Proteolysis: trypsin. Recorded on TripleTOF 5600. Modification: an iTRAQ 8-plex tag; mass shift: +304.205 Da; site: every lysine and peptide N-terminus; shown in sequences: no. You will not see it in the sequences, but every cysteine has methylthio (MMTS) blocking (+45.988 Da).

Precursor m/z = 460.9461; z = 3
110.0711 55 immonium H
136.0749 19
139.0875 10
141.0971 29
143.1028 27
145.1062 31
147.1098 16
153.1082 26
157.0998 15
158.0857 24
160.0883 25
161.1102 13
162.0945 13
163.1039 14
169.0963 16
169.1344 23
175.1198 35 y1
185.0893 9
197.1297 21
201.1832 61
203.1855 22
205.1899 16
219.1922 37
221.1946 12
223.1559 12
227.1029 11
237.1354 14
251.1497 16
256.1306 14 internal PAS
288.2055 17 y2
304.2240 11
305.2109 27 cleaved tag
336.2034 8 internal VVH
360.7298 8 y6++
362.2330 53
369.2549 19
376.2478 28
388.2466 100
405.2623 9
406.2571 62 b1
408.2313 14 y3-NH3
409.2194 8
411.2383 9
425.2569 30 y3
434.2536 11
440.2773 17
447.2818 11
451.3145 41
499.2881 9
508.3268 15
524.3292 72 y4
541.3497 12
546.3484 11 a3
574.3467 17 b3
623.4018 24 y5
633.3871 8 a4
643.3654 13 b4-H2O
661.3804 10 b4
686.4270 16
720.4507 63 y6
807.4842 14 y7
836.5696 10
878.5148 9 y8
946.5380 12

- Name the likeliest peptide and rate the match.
  TPASPVVHIR
Confidence: high

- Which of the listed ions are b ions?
  b1, b3 and b4.

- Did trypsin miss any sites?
  No missed sites.

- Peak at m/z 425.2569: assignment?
  m/z 425.2569: y3, the last 3 residues (HIR), charge 1+.